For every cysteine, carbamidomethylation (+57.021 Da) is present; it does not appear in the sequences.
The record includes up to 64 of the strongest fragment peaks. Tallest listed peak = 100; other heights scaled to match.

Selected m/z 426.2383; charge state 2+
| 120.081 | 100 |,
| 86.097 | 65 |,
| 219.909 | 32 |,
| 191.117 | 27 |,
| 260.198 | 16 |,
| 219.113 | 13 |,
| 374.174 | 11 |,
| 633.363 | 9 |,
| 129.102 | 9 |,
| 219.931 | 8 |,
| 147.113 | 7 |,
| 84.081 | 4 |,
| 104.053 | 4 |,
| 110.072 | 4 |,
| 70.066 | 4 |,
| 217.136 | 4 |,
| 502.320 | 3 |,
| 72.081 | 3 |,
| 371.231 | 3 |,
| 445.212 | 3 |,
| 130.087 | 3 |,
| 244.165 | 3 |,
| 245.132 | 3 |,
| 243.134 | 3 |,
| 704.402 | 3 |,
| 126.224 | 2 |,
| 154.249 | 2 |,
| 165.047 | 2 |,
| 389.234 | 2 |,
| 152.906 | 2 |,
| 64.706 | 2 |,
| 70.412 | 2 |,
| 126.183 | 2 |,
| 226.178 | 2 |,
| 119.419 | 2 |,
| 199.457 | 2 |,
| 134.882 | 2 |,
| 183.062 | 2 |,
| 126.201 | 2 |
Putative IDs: {"FAMLEIK": 0.70, "FAMLELK": 0.25}
Leucine and isoleucine cannot be told apart here.
Measured neutral mass: 850.462 Da
Peak identities for the leading candidate:
120.08 → imm F
86.10 → imm L/I
191.12 → a2
260.20 → y2
219.11 → b2
374.17 → int MLE
633.36 → y5
129.10 → y1-H2O
147.11 → y1
84.08 → imm K-NH3
104.05 → imm M
217.14 → int ML-CO
502.32 → y4
371.23 → y3-H2O
445.21 → int AMLE
130.09 → y1-NH3
245.13 → int ML
243.13 → int LE
704.40 → y6
389.23 → y3

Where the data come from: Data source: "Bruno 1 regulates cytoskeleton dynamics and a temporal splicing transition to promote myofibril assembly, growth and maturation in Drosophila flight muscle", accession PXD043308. Source species: Drosophila melanogaster. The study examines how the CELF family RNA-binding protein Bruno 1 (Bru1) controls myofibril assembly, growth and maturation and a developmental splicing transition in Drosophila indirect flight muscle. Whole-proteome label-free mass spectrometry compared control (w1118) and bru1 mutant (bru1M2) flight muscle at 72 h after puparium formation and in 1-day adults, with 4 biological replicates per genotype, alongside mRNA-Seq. Sample conditions: material: flight muscle. The digest was prepared with trypsin. Instrument: Q Exactive HF, HCD.